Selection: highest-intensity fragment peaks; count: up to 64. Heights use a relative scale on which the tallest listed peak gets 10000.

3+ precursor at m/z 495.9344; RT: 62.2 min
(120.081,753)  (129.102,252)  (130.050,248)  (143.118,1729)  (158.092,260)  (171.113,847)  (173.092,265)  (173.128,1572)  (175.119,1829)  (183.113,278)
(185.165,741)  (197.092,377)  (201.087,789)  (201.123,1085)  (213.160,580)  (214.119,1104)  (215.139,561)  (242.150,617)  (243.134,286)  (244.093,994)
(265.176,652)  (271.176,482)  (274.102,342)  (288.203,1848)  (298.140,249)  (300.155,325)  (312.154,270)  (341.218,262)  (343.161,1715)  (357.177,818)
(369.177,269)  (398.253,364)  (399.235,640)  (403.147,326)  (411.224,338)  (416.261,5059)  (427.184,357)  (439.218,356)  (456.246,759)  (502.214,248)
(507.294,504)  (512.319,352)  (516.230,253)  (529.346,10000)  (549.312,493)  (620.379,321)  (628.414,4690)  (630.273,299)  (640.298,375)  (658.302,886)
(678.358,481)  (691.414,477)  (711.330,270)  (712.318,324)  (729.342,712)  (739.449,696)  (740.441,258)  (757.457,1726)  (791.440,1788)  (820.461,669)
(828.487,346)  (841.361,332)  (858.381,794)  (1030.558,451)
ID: VNELSDAEVLQIR
Confidence: 99%
PTMs: none
Chemical formula: C63H108N18O23
Calculated mass: 1484.7835 Da
Error: -1.4 ppm
Matched intensity: 80%
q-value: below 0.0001
Organism: Paracoccus denitrificans
Precursor neutral mass: 1484.781 Da
What each peak is:
158.092: y1-NH3
173.092: AE-CO internal
173.128: LS-CO internal
175.119: y1
183.113: LS-H2O internal
185.165: VL-CO internal
197.092: b2-NH3
201.087: AE internal
201.123: LS internal
213.160: VL internal
214.119: b2
215.139: EL-CO internal
242.150: LQ internal
243.134: EL internal
244.093: NE internal
265.176: y4(2+)
271.176: y2-NH3
274.102: SDA internal
288.203: y2
341.218: VLQ internal
343.161: b3
357.177: NEL internal
398.253: y3-H2O
399.235: y3-NH3
403.147: SDAE internal
416.261: y3
439.218: b4-NH3
456.246: b4
512.319: y4-NH3
529.346: y4
628.414: y5
640.298: b6-H2O
658.302: b6
711.330: b7-H2O
712.318: b7-NH3
729.342: b7
739.449: y6-H2O
757.457: y6
828.487: y7
841.361: b8-NH3
858.381: b8
1030.558: y9
Probable second peptide in the scan: GIEAIAAFAK/2 at m/z 495.78, with b2 171.113, b3 300.155, y5 507.294, y6 620.379, y7 691.414, y8 820.461

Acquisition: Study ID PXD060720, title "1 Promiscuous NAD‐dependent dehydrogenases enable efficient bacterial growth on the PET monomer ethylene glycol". In terms of species, the sample is from Paracoccus denitrificans SD1. The protease here was trypsin. Recorded with HCD fragmentation (instrument: Orbitrap Exploris 480).